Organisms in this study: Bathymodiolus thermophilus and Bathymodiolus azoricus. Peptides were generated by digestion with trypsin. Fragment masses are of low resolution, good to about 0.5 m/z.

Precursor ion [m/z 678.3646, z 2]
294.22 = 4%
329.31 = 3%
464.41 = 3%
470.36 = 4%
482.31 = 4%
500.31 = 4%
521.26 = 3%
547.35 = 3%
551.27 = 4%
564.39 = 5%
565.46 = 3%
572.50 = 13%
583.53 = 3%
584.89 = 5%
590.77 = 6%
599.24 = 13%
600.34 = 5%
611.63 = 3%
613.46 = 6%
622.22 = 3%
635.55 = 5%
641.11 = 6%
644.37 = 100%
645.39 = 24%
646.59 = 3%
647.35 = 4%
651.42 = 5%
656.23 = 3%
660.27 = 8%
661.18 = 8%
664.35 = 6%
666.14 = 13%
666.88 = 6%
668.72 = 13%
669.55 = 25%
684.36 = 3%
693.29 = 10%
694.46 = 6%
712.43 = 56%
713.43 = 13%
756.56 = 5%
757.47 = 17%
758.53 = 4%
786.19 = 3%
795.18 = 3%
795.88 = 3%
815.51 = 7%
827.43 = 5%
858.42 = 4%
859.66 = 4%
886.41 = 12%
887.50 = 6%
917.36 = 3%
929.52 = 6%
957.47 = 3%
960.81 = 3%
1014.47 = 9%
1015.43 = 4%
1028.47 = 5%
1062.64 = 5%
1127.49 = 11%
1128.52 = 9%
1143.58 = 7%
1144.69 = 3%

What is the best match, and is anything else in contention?
#1 IVEGAELPPGVM[Oxidation]K: very high

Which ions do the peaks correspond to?
y2 (294.22), y5 (547.35), y6 (644.37), y7 (757.47), y8 (886.41), y9 (957.47), y10 (1014.47), y11 (1143.58), y11^2 (572.50), b5 (470.36), b6 (599.24), b7 (712.43), b11 (1062.64), a7 (684.36), precursor-H2O^2 (669.55), b6 13C (600.34), y6 13C (645.39), b7 13C (713.43), y7 13C (758.53), y8 13C (887.50), y10 13C (1015.43), y11 13C (1144.69)

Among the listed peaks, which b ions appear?
b5, b6, b7 and b11.